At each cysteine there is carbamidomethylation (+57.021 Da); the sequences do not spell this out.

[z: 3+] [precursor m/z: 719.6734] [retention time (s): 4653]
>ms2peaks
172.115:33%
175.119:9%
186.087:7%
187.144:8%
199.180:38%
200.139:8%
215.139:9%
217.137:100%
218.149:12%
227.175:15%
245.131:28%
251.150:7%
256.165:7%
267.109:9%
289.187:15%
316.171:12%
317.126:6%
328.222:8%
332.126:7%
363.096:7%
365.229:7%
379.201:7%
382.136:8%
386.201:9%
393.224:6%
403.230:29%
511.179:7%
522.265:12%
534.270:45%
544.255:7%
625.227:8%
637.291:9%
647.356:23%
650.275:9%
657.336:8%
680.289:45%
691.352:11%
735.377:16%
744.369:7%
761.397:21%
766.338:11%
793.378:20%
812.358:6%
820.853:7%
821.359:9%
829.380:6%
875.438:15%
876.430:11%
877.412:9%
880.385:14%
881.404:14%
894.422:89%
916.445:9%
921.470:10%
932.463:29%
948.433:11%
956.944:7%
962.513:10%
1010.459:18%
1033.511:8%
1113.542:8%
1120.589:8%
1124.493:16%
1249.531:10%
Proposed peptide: MLAALHEDENTGNNLMNAAK
Certainty: almost certain
Modified residues: none; Molecular formula: C88H145N27O32S2; Backbone bonds with an ion: 12 of 19; Protein: TLN (MEDL_3174, A0A8S3Q0V7); Organism: Mytilus edulis; Observed mass: 2155.998 Da
Fragment assignments: 218.149: y2, 289.187: y3, 403.230: y4, 534.270: y5, 647.356: y6, 761.397: y7, 875.438: y8, 932.463: y9, 1033.511: y10, 956.944: y18^2, 245.131: b2, 316.171: b3, 1010.459: b9, 1124.493: b10, 200.139: y2-H2O, 386.201: y4-NH3, 744.369: y7-NH3, 820.853: y15-NH3^2, 948.433: y18-NH3^2, 217.137: a2, 186.087: int NA, 251.150: int LH, 256.165: int LAA, 267.109: int HE, 317.126: int MNA, 382.136: int HED, 393.224: int AALH, 511.179: int HEDE, 821.359: y15-NH3^2 13C

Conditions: organism=Mytilus edulis. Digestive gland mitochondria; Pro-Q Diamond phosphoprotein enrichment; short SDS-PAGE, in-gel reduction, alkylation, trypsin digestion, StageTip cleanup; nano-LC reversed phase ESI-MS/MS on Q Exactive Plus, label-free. Conditions of this sample: material: digestive gland mitochondria; extract: phosphoprotein enrichment; treatment: hypoxia-reoxygenation (10 min anoxia, 15 min reoxygenation). Digestion was done with trypsin.